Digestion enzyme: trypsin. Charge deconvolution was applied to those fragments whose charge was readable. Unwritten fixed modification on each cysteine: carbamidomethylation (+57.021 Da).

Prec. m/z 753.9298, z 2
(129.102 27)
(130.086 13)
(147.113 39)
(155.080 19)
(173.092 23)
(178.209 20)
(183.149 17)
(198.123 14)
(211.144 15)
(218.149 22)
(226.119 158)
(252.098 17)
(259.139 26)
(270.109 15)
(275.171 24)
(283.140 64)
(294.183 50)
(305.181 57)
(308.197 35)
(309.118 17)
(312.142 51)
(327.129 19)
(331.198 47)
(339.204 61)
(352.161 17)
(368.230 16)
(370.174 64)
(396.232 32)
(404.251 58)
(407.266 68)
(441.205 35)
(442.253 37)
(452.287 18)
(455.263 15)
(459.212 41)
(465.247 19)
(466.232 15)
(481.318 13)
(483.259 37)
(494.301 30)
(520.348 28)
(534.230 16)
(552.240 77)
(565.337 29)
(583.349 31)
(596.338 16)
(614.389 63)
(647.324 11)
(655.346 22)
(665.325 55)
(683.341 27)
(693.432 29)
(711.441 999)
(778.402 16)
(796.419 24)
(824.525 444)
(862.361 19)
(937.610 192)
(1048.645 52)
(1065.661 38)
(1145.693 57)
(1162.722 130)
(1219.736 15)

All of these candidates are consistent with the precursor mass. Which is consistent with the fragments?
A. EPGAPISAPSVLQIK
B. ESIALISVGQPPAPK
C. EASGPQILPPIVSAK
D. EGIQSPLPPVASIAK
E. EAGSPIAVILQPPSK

Candidate C: EASGPQILPPIVSAK.

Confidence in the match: very strong
Marked peaks: 711.441 is y7; 824.525 is y8; 937.610 is y9; 226.119 is PQ internal; 1162.722 is y11; 552.240 is b6-H2O; 407.266 is PPIV internal; 370.174 is SGPQ internal; 283.140 is GPQ internal; 614.389 is y6; 339.204 is PQI internal; 404.251 is y4; 305.181 is y3; 1145.693 is y11-NH3; 665.325 is b7-H2O; 1048.645 is y10-NH3; 147.113 is y1; 1065.661 is y10; 308.197 is LPP internal; 494.301 is PPIVS internal; 565.337 is PPIVSA internal; 693.432 is y7-H2O; 129.102 is y1-H2O; 683.341 is b7; 796.419 is b8; 173.092 is a2; 218.149 is y2; 655.346 is a7; 327.129 is b4-H2O; 155.080 is GP internal; 452.287 is PQIL internal; 183.149 is LP-CO internal; 778.402 is b8-H2O; 270.109 is b3-H2O; 1219.736 is y12; 211.144 is LP internal; 198.123 is PQ-CO internal; 130.086 is y1-NH3